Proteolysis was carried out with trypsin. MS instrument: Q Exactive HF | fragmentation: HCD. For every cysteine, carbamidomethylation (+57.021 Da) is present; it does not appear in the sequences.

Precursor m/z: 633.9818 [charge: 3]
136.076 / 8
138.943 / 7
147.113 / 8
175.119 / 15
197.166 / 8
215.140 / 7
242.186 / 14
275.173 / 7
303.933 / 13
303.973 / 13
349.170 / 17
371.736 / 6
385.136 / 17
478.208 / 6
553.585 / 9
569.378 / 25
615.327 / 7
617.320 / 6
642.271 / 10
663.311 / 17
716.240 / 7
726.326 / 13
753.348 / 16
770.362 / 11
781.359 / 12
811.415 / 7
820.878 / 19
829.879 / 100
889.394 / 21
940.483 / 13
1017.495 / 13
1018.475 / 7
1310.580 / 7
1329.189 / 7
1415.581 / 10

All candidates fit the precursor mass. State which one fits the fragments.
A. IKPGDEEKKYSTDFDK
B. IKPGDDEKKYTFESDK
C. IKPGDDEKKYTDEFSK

(B)

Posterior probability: 99%
Assigned peaks:
immonium Y	136.076
y1+	147.113
b2+	242.186
y3+	349.170
internal-PGDD	385.136
y4+	478.208
y14+++	553.585
internal-PGDDEK	642.271
y6+	726.326
y13++	781.359
y14-H2O++	820.878
y14++	829.879
y7+	889.394
y8+	1017.495